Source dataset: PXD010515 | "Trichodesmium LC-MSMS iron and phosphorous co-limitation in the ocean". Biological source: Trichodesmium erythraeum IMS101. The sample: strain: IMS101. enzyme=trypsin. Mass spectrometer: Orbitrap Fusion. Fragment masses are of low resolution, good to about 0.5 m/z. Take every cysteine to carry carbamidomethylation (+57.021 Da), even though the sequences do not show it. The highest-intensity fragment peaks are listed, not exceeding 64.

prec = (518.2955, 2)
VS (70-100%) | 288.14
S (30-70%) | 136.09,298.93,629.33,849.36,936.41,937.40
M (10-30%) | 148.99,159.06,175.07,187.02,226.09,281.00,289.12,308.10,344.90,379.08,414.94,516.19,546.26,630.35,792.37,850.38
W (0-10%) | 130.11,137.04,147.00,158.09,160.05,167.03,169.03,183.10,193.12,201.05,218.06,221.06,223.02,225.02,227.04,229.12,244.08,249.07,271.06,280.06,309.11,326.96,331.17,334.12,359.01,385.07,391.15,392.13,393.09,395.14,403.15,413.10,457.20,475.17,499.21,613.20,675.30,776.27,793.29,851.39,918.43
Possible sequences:
- VSGYILDLR: almost certain, 99%
PTMs: none
Elemental formula: C47H78N12O14
Monoisotopic mass: 1034.5760 Da
Precursor mass error: +0.4 ppm
Intensity explained: 64%
Bond coverage: 8 of 8
Organism: Trichodesmium erythraeum
Neutral mass: 1034.576 Da
Order not shown by the fragments: none
Fragment matches: 136.09 [imm Y]; 158.09 [y1-NH3]; 159.06 [a2]; 169.03 [b2-H2O]; 175.07 [y1]; 187.02 [b2]; 226.09 [b3-H2O]; 244.08 [b3]; 271.06 [y2-NH3]; 288.14 [y2]; 379.08 [a4]; 385.07 [y3-H2O]; 403.15 [y3]; 499.21 [y4-NH3]; 516.19 [y4]; 629.33 [y5]; 630.35 [y5 M+1]; 792.37 [y6]; 793.29 [y6 M+1]; 849.36 [y7]; 850.38 [y7 M+1]; 918.43 [y8-H2O]; 936.41 [y8]; 937.40 [y8 M+1]